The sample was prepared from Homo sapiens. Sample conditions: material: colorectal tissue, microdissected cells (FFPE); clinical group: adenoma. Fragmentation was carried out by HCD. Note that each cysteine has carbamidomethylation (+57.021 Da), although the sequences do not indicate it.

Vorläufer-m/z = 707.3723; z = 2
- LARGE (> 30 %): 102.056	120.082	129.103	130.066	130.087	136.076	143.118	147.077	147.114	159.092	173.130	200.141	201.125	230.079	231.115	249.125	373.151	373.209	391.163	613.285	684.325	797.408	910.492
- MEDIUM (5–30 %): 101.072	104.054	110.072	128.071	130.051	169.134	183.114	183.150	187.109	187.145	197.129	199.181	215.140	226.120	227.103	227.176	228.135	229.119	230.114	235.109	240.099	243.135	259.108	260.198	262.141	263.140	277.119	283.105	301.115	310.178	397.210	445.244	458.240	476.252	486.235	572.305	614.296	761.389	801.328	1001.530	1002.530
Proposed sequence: EFNILLATDSYK 0.99
Modifications: none; Molecular formula: C65H100N14O21; Monoisotopic mass: 1412.7187 Da; Precursor error: +8.0 ppm; Intensity explained: 55%; Backbone bonds with an ion: 9 of 11; Source protein: Nicotinamide phosphoribosyltransferase (NAMPT, P43490); Measured neutral mass: 1412.730 Da
Assignments:
102.056	a1+
120.082	immonium F
129.103	y1-H2O+
130.087	y1-NH3+
136.076	immonium Y
147.114	y1+
199.181	int. IL-CO
200.141	int. NI-CO
227.176	int. IL
228.135	int. NI
249.125	a2+
259.108	b2-H2O+
277.119	b2+
310.178	y2+
373.151	b3-H2O+
391.163	b3+
397.210	y3+
486.235	b4-H2O+
613.285	y5+
684.325	y6+
797.408	y7+
910.492	y8+